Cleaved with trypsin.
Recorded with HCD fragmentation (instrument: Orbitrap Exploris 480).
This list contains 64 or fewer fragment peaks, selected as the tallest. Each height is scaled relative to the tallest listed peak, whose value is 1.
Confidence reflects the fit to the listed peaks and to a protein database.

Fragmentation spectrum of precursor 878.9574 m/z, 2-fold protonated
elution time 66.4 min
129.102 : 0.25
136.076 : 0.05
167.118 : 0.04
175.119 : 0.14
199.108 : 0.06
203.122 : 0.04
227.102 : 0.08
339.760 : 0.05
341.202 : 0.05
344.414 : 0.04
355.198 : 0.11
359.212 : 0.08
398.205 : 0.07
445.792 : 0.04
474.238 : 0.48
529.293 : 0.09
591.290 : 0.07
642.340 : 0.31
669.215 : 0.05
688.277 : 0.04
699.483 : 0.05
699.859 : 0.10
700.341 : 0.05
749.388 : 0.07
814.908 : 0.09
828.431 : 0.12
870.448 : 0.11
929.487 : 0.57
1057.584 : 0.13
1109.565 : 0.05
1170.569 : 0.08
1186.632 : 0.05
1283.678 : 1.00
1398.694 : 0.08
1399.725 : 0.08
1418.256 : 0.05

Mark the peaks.
- y1, 175.119
- y5, 591.290
- y8, 929.487
- y9, 1057.584
- y9²⁺, 529.293
- y10, 1186.632
- y11, 1283.678
- y11²⁺, 642.340
- y12, 1398.694
- y12²⁺, 699.859
- y13²⁺, 749.388
- y14²⁺, 814.908
- b3, 359.212
- b4, 474.238
- b6, 700.341
- b7, 828.431
- b3-H2O, 341.202
- prec-NH3²⁺, 870.448
- internal PE-CO, 199.108
- internal PE, 227.102
- internal PEK, 355.198

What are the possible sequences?
KMVDPEKPQLGMIDR (confidence 0.99)

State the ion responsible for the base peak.
m/z 1283.678 is labelled y11, which refers to the last 11 residues (PEKPQLGMIDR), charge 1+.